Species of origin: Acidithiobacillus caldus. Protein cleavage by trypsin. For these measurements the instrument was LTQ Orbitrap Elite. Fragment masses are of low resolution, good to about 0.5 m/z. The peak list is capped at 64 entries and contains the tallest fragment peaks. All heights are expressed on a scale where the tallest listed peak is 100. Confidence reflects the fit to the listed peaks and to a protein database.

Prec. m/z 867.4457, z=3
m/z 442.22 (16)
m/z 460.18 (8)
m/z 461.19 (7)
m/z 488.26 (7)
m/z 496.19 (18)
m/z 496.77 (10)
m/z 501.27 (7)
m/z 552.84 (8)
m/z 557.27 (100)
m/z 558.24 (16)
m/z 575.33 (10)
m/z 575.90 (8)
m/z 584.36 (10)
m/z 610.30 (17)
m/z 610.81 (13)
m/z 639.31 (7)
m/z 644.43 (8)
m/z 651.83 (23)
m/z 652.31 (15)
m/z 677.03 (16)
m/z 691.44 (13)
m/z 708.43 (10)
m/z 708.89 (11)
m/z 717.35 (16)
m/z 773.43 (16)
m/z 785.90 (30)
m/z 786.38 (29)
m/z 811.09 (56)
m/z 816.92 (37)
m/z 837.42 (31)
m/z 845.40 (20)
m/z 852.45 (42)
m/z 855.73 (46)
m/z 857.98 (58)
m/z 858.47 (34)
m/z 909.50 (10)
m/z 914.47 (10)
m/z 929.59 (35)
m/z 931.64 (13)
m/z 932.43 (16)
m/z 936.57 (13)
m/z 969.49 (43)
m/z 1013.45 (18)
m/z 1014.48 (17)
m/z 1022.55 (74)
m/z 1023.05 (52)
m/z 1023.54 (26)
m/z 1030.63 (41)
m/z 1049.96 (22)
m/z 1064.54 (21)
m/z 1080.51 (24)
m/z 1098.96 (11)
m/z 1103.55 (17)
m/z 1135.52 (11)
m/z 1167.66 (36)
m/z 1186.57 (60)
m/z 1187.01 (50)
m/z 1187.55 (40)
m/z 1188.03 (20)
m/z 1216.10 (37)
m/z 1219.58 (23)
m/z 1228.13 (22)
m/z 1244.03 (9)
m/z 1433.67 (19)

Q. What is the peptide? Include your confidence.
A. VRADDPEHALDTLHTGVEAIEALK (prob. 0.99)

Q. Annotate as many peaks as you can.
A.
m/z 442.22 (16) b4+
m/z 460.18 (8) y4+
m/z 461.19 (7) unknown
m/z 488.26 (7) unknown
m/z 496.19 (18) b9++
m/z 496.77 (10) unknown
m/z 501.27 (7) unknown
m/z 552.84 (8) b10++
m/z 557.27 (100) b5+
m/z 558.24 (16) b5+ isotope
m/z 575.33 (10) unknown
m/z 575.90 (8) unknown
m/z 584.36 (10) y11++
m/z 610.30 (17) b11++ or b17+++
m/z 610.81 (13) unknown
m/z 639.31 (7) unknown
m/z 644.43 (8) y6+
m/z 651.83 (23) b12-H2O++
m/z 652.31 (15) unknown
m/z 677.03 (16) b19+++
m/z 691.44 (13) y13++
m/z 708.43 (10) unknown
m/z 708.89 (11) unknown
m/z 717.35 (16) b13++
m/z 773.43 (16) y7+
m/z 785.90 (30) b14++
m/z 786.38 (29) unknown
m/z 811.09 (56) unknown
m/z 816.92 (37) unknown
m/z 837.42 (31) unknown
m/z 845.40 (20) unknown
m/z 852.45 (42) unknown
m/z 855.73 (46) unknown
m/z 857.98 (58) unknown
m/z 858.47 (34) unknown
m/z 909.50 (10) y17++
m/z 914.47 (10) b17++
m/z 929.59 (35) y9+
m/z 931.64 (13) unknown
m/z 932.43 (16) unknown
m/z 936.57 (13) unknown
m/z 969.49 (43) unknown
m/z 1013.45 (18) unknown
m/z 1014.48 (17) unknown
m/z 1022.55 (74) y19++
m/z 1023.05 (52) unknown
m/z 1023.54 (26) unknown
m/z 1030.63 (41) y10+
m/z 1049.96 (22) unknown
m/z 1064.54 (21) unknown
m/z 1080.51 (24) y20++
m/z 1098.96 (11) unknown
m/z 1103.55 (17) unknown
m/z 1135.52 (11) b21++
m/z 1167.66 (36) y11+
m/z 1186.57 (60) unknown
m/z 1187.01 (50) unknown
m/z 1187.55 (40) unknown
m/z 1188.03 (20) unknown
m/z 1216.10 (37) unknown
m/z 1219.58 (23) b11+
m/z 1228.13 (22) unknown
m/z 1244.03 (9) unknown
m/z 1433.67 (19) b13+